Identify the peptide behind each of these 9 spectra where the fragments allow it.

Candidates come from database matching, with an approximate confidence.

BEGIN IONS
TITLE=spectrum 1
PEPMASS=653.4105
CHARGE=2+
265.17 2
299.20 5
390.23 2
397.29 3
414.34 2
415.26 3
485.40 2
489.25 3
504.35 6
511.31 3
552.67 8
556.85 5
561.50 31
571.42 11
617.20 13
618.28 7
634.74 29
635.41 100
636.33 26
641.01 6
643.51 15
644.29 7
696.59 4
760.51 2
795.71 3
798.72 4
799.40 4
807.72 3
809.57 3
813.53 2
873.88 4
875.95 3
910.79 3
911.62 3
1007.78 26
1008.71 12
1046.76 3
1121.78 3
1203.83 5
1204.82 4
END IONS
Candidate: IANPDVLPLLIK (confidence 85%)
PTMs: none
Matched intensity: 28%
Ions assigned: 299.20 is b3 | 504.35 is y9(2+) | 511.31 is b5 | 552.67 is y10-H2O(2+) | 561.50 is y10(2+) | 696.59 is y6 | 795.71 is y7 | 910.79 is y8 | 1007.78 is y9 | 1008.71 is y9 13C | 1046.76 is b10 | 1121.78 is y10

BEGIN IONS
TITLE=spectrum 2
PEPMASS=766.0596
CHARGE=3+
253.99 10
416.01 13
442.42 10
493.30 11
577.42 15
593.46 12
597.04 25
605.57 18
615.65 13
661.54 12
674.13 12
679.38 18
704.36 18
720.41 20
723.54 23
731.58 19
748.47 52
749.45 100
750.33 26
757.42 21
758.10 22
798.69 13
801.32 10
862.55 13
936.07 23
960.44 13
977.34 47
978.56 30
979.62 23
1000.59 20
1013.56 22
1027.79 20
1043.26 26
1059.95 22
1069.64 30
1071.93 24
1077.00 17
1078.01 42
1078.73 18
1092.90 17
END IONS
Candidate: unknown

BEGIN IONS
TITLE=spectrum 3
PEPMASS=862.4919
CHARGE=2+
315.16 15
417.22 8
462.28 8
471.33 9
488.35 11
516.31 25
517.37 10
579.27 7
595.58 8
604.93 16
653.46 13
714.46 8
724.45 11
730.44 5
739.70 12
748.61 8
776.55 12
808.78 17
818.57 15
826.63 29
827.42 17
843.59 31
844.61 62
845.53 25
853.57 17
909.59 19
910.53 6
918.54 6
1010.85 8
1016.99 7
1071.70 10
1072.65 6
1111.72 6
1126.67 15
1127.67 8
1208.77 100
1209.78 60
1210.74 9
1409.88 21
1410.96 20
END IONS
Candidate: VFVGLPTTGGAAPAPVAKA (confidence 85%)
PTMs: none
Matched intensity: 49%
Source protein: Uncharacterized protein (POPTR_015G104400, B9IFJ4)
Location: 341-359
Ions assigned: 488.35 is a5 | 516.31 is b5 | 517.37 is b5 13C | 595.58 is b6-H2O | 604.93 is y14(2+) | 653.46 is y7 | 714.46 is b7 | 724.45 is y8 | 730.44 is y17-H2O(2+) | 739.70 is y17(2+) | 853.57 is precursor-H2O(2+) | 909.59 is y11 | 910.53 is y11 13C | 1071.70 is b12 | 1072.65 is b12 13C | 1111.72 is y13 | 1208.77 is y14 | 1209.78 is y14 13C

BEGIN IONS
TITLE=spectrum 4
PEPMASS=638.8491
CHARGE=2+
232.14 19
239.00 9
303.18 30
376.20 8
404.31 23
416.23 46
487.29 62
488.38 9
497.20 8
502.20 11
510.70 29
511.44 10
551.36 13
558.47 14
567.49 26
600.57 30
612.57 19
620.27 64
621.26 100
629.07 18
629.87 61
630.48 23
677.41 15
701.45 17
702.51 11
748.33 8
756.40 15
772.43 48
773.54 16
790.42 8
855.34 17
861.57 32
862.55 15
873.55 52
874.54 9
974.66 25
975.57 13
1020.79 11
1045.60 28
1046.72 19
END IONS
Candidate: unassigned

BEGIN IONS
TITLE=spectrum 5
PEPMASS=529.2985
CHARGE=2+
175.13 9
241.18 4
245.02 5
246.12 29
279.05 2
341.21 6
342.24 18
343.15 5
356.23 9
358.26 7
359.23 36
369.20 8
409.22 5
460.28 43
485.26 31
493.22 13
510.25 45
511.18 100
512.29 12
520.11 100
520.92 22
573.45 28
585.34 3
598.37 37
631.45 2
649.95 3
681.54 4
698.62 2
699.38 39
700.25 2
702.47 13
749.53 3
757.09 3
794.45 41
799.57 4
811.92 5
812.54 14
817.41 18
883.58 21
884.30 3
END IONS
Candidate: none found

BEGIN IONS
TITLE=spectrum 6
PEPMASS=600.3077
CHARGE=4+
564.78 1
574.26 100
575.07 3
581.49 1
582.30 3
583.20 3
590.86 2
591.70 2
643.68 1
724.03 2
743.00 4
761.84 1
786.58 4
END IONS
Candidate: no reliable match

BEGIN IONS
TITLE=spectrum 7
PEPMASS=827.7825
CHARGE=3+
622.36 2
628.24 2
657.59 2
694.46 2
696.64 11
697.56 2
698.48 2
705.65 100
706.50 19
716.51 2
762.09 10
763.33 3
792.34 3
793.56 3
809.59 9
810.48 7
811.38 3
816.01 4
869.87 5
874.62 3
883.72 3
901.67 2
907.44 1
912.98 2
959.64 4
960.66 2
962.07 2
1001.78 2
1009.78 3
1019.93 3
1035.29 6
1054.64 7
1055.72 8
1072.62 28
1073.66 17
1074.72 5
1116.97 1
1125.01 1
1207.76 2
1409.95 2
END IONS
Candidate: TASLSAANSGVIPPPTSTLSNLINR (confidence 60%)
Ions assigned: 696.64 is y13-H2O(2+) | 705.65 is y13(2+) | 762.09 is y14(2+) | 959.64 is b11 | 960.66 is b11 13C | 1054.64 is b12-H2O | 1072.62 is b12 | 1073.66 is b12 13C

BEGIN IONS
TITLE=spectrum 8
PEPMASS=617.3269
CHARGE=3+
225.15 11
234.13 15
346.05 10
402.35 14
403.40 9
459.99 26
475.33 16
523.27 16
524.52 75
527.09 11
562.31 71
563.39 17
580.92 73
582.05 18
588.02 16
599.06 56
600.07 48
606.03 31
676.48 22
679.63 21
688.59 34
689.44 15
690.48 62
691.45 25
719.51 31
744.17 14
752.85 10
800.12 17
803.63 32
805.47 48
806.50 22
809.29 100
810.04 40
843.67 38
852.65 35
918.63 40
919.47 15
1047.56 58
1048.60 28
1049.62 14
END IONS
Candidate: YRIKELEEQNSALEK (confidence 35%)
Ions assigned: 346.05 is b5(2+) | 402.35 is b6(2+) | 459.99 is y8(2+) | 524.52 is y9(2+) | 580.92 is y10(2+) | 690.48 is b5 | 691.45 is b5 13C | 803.63 is b6 | 843.67 is b14-H2O(2+) or y14(2+) | 852.65 is b14(2+) | 918.63 is y8 | 919.47 is y8 13C | 1047.56 is y9 | 1048.60 is y9 13C

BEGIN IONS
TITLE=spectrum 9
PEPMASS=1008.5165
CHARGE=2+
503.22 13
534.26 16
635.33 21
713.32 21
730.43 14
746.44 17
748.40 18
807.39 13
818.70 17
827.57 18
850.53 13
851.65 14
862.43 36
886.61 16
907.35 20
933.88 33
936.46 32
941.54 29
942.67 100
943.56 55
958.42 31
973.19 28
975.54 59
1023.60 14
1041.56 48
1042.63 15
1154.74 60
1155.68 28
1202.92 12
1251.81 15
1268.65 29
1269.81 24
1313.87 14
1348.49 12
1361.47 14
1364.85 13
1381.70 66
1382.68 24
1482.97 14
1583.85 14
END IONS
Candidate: EQIDILKNSINDEAANTK (confidence 50%); EYIDLIPQTEKTSFFGK (confidence 25%)
More than one peptide fits the precursor and some of the fragments.
Ions assigned for the first candidate: 730.43 is y7-H2O | 748.40 is y7 | 862.43 is y8 | 936.46 is b8-H2O | 975.54 is y9 | 1023.60 is b9-H2O | 1041.56 is b9 | 1042.63 is b9 13C | 1154.74 is b10 | 1155.68 is b10 13C | 1268.65 is b11 | 1269.81 is b11 13C | 1583.85 is b14

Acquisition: Organism(s): Populus tremula x Populus alba. The study asks whether poplar LYM2 paralogs and PcLYM2-2 splice variants are made as proteins and bind chitin. Leaf protein extracts of soil-grown grey poplar were enriched on chitin magnetic beads, and the pull-downs were separated by SDS-PAGE, digested in-gel and analysed by LC-MS/MS; there is no control group. The proteins underwent trypsin digestion. Measurements were performed with LTQ Orbitrap Velos as the instrument. The fragment scans are low resolution (about ±0.5 m/z).